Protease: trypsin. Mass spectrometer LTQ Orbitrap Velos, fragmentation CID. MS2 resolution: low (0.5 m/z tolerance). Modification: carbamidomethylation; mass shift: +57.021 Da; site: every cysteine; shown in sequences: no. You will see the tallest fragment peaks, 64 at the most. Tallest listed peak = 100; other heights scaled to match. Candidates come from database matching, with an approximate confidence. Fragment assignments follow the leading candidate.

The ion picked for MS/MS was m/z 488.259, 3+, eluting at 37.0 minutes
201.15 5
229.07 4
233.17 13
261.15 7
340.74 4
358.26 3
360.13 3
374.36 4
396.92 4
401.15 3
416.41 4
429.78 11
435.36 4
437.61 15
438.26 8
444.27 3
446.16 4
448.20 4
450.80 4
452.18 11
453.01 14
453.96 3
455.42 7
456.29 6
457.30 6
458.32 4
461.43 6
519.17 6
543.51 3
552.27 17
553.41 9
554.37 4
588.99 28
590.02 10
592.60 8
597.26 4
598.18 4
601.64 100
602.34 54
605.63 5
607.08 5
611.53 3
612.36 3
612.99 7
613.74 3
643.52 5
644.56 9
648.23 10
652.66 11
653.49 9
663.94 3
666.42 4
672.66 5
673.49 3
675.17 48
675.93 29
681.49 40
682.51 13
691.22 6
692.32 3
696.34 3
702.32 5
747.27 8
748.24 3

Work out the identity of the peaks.
- 233.17: a2
- 261.15: b2
- 360.13: b3
- 437.61: y7++
- 552.27: y9++
- 601.64: y10++
- 675.17: y11++

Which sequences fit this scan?
IFVNDDR(+10.01)HVMAK(+8.01)
How sure: near certain

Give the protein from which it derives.
Interleukin enhancer-binding factor 3 (ILF3, Q12906), residues 6 to 17.

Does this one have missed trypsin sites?
None present.